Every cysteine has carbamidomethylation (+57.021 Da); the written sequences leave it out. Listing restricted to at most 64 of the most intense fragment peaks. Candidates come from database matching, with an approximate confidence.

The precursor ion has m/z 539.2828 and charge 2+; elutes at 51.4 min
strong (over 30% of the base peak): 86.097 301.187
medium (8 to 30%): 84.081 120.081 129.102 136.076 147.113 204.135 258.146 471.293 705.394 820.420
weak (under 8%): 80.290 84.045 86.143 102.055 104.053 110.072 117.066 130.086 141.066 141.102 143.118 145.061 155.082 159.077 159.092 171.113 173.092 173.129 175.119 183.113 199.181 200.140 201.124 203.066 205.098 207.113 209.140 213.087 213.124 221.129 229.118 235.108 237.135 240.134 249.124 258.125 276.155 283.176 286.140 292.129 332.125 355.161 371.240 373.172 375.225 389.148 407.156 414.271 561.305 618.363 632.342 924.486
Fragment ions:
147.113 y1
204.135 y2
301.187 y3
414.271 y4
471.293 y5
618.363 y6
705.394 y7
820.420 y8
145.061 b2
258.146 b3
373.172 b4
129.102 y1-18
130.086 y1-17
283.176 y3-18
240.134 b3-18
355.161 b4-18
117.066 a2
143.118 internal GL-28
155.082 internal PG
171.113 internal GL
201.124 internal LD-28
203.066 internal DS
205.098 internal FG
207.113 internal SF-28
229.118 internal LD
235.108 internal SF
286.140 internal GLD
292.129 internal SFG
407.156 internal DSFG
84.081 K-17 immonium
86.097 L/I immonium
120.081 F immonium
First choice: SGLDSFGLPGK
Confidence: 0.99
Lower-ranked matches: none close
Elemental formula: C48H76N12O16
Error: +0.8 ppm
Intensity explained: 79%
Backbone bonds with an ion: 9 of 10
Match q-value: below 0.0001
Precursor neutral mass: 1076.551 Da

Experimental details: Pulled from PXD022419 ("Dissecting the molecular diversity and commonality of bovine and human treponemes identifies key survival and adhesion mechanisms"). Sample conditions: organism: Treponema phagedenis; material: cell pellet. Enzyme: trypsin. What were the spectra measured on? Q Exactive.